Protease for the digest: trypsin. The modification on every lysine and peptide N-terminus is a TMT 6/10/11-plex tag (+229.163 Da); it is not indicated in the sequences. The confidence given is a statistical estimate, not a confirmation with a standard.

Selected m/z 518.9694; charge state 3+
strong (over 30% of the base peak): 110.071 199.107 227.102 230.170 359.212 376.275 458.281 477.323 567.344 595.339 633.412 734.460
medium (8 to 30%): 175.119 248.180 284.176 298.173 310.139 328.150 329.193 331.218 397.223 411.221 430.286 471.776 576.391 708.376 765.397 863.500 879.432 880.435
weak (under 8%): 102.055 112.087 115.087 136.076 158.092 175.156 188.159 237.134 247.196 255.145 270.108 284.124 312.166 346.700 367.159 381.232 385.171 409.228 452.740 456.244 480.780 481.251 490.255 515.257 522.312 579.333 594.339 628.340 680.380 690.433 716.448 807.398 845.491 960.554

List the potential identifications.
Q[+0.9840]VHPETGVTK
ID confidence: firm

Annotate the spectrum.
102.06 (Imm-E), 110.07 (Imm-H), 199.11 (internal PE-28), 227.10 (internal PE), 230.17 (tag ion), 237.13 (internal VH), 298.17 (b(3)^2+), 310.14 (internal PET-18), 328.15 (internal PET), 331.22 (a(1)), 346.70 (b(4)^2+), 359.21 (b(1)), 376.28 (y(1)), 385.17 (internal PETG), 411.22 (b(5)^2+), 430.29 (a(2)), 452.74 (b(6)-18^2+), 458.28 (b(2)), 471.78 (y(7)-18^2+), 477.32 (y(2)), 480.78 (y(7)^2+), 481.25 (b(7)-18^2+), 490.26 (b(7)^2+), 567.34 (a(3)), 576.39 (y(3)), 595.34 (b(3)), 633.41 (y(4)), 716.45 (y(5)-18), 734.46 (y(5)), 845.49 (y(6)-18), 863.50 (y(6)), 960.55 (y(7))

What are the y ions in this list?
y1, y2, y3, y4, y5, y6 and y7.